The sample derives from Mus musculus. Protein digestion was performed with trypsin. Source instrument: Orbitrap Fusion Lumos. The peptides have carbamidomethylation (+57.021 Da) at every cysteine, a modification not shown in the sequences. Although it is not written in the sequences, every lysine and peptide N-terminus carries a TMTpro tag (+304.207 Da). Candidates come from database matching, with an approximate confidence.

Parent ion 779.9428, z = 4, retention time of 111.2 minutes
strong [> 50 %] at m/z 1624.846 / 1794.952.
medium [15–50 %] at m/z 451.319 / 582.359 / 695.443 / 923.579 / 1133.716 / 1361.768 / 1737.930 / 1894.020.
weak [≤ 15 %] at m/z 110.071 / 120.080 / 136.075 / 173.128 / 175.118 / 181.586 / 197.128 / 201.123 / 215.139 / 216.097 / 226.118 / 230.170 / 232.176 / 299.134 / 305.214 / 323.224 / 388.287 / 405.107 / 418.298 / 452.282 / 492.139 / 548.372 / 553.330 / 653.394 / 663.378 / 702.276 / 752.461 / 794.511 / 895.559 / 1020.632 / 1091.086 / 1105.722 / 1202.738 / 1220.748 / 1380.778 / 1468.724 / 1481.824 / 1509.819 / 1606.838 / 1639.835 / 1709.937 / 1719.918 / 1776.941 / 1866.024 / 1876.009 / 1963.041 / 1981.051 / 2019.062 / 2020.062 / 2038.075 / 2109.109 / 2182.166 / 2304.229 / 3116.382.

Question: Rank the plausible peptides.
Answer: KGEPISCEDLGVSGALTVLMK - 0.99

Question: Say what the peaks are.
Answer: 173.13 (int IS-CO) | 197.13 (int LT-H2O) | 201.12 (int IS) | 215.14 (int LT) | 216.10 (int SGA) | 305.21 (whole tag) | 405.11 (int CED) | 451.32 (y1+) | 492.14 (int SCED) | 582.36 (y2+) | 653.39 (y10-NH3++) | 695.44 (y3+) | 702.28 (int PISCED) | 794.51 (y4+) | 895.56 (y5+) | 923.58 (b3+) | 1020.63 (b4+) | 1105.72 (a5+) | 1133.72 (b5+) | 1202.74 (b6-H2O+) | 1220.75 (b6+) | 1380.78 (b7+) | 1481.82 (a8+) | 1509.82 (b8+) | 1606.84 (b9-H2O+) | 1624.85 (b9+) | 1709.94 (a10+) | 1719.92 (b10-H2O+) | 1737.93 (b10+) | 1776.94 (b11-H2O+) | 1794.95 (b11+) | 1866.02 (a12+) | 1876.01 (b12-H2O+) | 1894.02 (b12+) | 1963.04 (b13-H2O+) | 1981.05 (b13+) | 2020.06 (b14-H2O+) | 2038.08 (b14+) | 2109.11 (b15+)

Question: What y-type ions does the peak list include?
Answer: y1, y2, y3, y4 and y5.

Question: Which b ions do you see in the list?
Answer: b3, b4, b5, b6, b7, b8, b9, b10, b11, b12, b13, b14 and b15.